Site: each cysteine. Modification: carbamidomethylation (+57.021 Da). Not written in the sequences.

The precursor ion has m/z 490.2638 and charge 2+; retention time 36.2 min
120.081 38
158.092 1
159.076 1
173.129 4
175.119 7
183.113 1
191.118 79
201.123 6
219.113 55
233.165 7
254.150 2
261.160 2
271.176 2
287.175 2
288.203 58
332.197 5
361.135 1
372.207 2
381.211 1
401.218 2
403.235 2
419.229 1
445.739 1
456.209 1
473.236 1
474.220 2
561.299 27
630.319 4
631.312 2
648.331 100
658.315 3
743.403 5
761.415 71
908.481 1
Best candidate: AFLSASDLR
Probability: 0.99
Mods: none | Chemical formula: C43H70N12O14 | Calculated mass: 978.5134 Da | Mass error: -0.4 ppm | Explained intensity: 98% | Bonds covered: 7 of 8 | Order taken from the database: A5-S6
Annotated peaks: 120.081 F immonium, 158.092 y1-NH3, 159.076 int(SA), 173.129 int(LS-CO), 175.119 y1, 183.113 int(LS-H2O), 191.118 a2, 201.123 int(LS), 219.113 b2, 233.165 int(FL-CO), 261.160 int(FL), 271.176 y2-NH3, 288.203 y2, 332.197 b3, 361.135 int(SASD), 372.207 y7-H2O 2+, 381.211 y7 2+, 401.218 b4-H2O, 403.235 y3, 419.229 b4, 445.739 y8-H2O 2+, 473.236 y4-NH3, 561.299 y5, 630.319 y6-H2O, 648.331 y6, 743.403 y7-H2O, 761.415 y7, 908.481 y8

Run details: Recorded for this sample: run type: standard. Fragmentation = HCD. These are synthetic peptides, not a digest.